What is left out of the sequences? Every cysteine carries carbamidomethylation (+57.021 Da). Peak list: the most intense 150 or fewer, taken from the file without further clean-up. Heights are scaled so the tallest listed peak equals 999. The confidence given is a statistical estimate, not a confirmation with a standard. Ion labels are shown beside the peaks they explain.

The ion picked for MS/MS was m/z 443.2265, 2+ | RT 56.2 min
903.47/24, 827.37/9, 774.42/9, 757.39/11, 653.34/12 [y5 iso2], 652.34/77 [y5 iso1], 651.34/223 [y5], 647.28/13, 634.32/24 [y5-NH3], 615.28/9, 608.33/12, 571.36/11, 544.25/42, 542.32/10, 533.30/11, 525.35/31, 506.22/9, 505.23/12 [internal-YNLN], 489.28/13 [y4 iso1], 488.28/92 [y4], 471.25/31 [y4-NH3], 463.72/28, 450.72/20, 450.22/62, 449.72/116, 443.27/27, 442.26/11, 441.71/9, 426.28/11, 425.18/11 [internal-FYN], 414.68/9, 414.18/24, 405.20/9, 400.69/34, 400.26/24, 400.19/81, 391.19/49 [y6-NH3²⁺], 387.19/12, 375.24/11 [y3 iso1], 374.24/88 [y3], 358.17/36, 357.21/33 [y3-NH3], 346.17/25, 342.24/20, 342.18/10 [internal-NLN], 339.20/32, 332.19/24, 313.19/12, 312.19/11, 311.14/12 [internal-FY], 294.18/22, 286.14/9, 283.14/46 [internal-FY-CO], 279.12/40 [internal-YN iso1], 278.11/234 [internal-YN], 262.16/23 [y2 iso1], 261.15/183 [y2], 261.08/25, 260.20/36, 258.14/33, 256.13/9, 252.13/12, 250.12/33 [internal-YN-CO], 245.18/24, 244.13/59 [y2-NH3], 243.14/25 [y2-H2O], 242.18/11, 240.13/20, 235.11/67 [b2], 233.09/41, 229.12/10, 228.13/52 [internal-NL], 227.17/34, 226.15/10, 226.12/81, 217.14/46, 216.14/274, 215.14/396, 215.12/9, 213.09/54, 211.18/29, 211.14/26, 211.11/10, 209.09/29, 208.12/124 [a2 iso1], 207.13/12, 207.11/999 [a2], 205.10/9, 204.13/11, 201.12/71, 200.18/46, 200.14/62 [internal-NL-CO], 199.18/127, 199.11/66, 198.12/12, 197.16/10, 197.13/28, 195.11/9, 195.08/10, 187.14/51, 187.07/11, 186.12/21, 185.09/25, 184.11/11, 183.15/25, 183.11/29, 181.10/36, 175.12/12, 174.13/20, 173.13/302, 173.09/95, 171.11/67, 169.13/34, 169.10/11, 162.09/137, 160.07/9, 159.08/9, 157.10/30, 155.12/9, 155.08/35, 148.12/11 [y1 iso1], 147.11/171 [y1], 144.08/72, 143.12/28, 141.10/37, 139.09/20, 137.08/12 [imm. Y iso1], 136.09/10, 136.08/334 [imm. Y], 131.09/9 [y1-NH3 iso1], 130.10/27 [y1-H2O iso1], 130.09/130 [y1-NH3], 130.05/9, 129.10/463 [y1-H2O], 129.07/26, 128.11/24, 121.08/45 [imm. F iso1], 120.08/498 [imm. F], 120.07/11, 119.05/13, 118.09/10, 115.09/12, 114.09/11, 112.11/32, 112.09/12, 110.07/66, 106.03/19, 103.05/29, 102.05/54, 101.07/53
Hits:
1. SFYNLNK, confident
Formula: C41H60N10O12; Calculated monoisotopic mass: 884.4392 Da; Intensity explained: 52%; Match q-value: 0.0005; Protein: Enolase (eno, P37869); Protein positions: 424-430; Species: Bacillus subtilis; Precursor neutral mass: 884.438 Da; Stretches of unproven order: S1-F2

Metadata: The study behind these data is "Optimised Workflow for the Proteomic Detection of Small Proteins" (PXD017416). The sample material stems from Bacillus subtilis subsp. subtilis str. 168. The sample: strain: 168 trp+; material: cells (intracellular proteins); extract: Lys-C digest; method: Q Exactive, HCD. The peptide ions were fragmented by HCD.